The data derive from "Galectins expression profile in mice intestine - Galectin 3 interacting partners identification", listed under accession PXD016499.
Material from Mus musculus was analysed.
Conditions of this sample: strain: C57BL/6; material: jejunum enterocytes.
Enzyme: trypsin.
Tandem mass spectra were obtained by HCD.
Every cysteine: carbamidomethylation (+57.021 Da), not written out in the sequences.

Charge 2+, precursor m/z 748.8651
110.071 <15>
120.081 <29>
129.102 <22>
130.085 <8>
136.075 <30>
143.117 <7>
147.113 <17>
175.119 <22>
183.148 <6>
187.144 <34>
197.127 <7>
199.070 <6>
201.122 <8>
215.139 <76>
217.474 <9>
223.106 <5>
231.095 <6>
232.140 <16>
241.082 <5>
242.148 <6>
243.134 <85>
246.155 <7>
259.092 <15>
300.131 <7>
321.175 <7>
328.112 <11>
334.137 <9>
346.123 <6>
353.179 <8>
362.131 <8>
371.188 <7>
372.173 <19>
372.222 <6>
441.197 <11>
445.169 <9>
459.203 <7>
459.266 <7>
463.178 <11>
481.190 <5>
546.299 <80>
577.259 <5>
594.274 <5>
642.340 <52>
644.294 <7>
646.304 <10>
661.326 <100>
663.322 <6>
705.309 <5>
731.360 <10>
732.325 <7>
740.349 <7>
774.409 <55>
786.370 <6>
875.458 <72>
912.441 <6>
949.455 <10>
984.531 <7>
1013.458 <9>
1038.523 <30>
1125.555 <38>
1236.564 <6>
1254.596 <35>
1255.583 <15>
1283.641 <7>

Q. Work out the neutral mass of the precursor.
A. 1495.716 Da [(m/z − 1.00728) × 2].

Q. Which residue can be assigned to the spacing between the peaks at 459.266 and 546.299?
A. It works out to 87.033, which fits serine (S) (residue mass 87.032).

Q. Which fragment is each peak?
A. y1 = 175.119, y2 = 232.140, y4 = 459.266, y5 = 546.299, y6 = 661.326, y7 = 774.409, y8 = 875.458, y9 = 1038.523, y10 = 1125.555, y11 = 1254.596, b2 = 243.134, b3 = 372.173, b4 = 459.203, y6-NH3 = 644.294, b4-H2O = 441.197, b6-H2O = 705.309, a2 = 215.139, prec-NH3^2 = 740.349, internal EE-CO = 231.095, internal EE-H2O = 241.082, internal EE = 259.092, internal EES-H2O = 328.112, internal EES = 346.123, internal ESYT = 481.190, immonium Y = 136.075

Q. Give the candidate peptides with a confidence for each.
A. IEESYTLN[+0.9840]SNLGR (prob. 99%)